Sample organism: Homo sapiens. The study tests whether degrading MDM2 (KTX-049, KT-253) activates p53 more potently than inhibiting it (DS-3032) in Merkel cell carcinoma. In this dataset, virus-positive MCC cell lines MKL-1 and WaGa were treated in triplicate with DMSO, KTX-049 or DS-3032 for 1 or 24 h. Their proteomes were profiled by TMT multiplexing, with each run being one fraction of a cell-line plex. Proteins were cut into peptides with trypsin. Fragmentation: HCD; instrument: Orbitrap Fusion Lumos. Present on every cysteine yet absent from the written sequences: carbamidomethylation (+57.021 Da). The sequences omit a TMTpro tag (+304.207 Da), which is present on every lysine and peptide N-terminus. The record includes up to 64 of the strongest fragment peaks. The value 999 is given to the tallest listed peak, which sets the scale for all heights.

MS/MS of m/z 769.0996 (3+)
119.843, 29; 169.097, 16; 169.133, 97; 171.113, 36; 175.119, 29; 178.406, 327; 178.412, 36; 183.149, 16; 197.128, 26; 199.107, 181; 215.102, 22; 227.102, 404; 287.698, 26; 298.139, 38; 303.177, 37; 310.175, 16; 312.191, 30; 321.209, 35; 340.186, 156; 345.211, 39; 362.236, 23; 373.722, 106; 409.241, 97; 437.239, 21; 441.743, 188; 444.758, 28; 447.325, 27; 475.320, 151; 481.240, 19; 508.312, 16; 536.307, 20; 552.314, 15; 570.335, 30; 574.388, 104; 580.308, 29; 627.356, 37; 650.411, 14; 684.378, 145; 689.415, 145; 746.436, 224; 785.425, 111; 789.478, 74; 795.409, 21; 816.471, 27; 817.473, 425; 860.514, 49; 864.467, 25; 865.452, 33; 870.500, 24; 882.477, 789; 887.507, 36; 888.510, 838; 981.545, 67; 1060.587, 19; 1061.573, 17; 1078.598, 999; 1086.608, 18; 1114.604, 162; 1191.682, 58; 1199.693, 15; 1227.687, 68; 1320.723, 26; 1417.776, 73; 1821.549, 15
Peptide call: GIVN[+0.9840]GAAPELPVPTGGPAVGAR
Reliability: near certain, 99%
Share of listed intensity explained: 86%
Backbone bonds with an ion: 18 of 21
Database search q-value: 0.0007
Protein: V-type proton ATPase subunit B, brain isoform (ATP6V1B2, P21281)
Location: 8-29
Taxon: Homo sapiens
Order taken from the database: P17-V19, G20-A21
Marked peaks:
ion	m/z
y1	175.119
y3	303.177
y6	570.335
y7	627.356
y8	684.378
y9	785.425
y10	882.477
y10 2+	441.743
y11	981.545
y12	1078.598
y13	1191.682
y14	1320.723
y15	1417.776
b1	362.236
b2	475.320
b3	574.388
b4	689.415
b5	746.436
b6	817.473
b7	888.510
b9	1114.604
b10	1227.687
y10-H2O	864.467
y10-NH3	865.452
y12-H2O	1060.587
y12-NH3	1061.573
b7-H2O	870.500
a2	447.325
a6	789.478
a7	860.514
a9	1086.608
a10	1199.693
int AP	169.097
int PV-CO	169.133
int AV	171.113
int PV	197.128
int PT	199.107
int VN[+0.9840]	215.102
int PE	227.102
int APE	298.139
int PEL	340.186
int PELP	437.239
int PTGGPA	481.240
int PELPV	536.307